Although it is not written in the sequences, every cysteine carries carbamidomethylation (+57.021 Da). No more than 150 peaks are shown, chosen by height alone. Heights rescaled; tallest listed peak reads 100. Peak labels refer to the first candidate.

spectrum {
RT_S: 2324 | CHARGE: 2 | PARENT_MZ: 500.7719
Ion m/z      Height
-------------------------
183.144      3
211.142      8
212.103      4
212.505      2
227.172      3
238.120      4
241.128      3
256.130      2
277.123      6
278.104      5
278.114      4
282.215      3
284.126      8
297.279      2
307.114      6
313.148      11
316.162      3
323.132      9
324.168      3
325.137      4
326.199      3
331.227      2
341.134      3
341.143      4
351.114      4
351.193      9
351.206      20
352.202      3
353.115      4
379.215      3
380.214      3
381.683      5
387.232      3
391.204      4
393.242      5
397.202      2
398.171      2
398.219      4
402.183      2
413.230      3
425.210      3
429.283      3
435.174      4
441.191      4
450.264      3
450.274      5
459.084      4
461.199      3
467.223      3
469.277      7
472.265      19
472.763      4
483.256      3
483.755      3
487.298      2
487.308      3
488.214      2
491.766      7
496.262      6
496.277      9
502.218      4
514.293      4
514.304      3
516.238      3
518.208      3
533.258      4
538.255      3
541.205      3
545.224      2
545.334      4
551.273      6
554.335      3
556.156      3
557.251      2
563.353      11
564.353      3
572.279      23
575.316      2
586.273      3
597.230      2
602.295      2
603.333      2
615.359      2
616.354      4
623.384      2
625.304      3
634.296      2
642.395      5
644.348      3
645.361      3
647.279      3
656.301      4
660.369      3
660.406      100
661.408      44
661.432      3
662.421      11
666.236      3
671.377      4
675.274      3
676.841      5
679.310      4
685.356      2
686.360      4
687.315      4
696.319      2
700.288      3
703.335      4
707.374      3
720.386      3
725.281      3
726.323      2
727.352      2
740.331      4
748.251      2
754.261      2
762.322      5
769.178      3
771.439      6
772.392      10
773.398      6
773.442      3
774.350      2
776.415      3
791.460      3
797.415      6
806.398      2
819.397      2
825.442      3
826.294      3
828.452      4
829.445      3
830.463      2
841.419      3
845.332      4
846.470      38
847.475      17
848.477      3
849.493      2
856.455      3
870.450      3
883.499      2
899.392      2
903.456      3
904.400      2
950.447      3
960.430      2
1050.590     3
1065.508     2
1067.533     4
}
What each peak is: y3 +FGK 351.206; y4 +V 450.274; y5 +L 563.353; y6 +P 660.406; y8 +GE 846.470; y9++ +P 472.265; b3 +GPG 212.103; b4 +E 341.143; b8 797.415; y7-H2O 771.439; y8-H2O 828.452; y8-NH3 829.445; b4-H2O 323.132; a4 313.148; parent-H2O++ 491.766; PGE internal 284.126; PLVFG internal 514.304; y9++ isotope 472.763; y5 isotope 564.353; y6 isotope 661.408; y8 isotope 847.475; y8 2nd isotope 848.477
Putative peptide: GPGEPLVFGK [confident]
Formula: C47H73N11O13
Backbone bonds with an ion: 8 of 9
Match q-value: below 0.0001
Source protein: Branched-chain-amino-acid aminotransferase, mitochondrial (BCAT2, O15382)
Residues: 50-59
Taxon: Homo sapiens
Precursor neutral mass: 999.529 Da
Peptide ends: one end was not made by the enzyme

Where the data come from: Species: Homo sapiens. The protease used was trypsin. Which instrument? autoflex.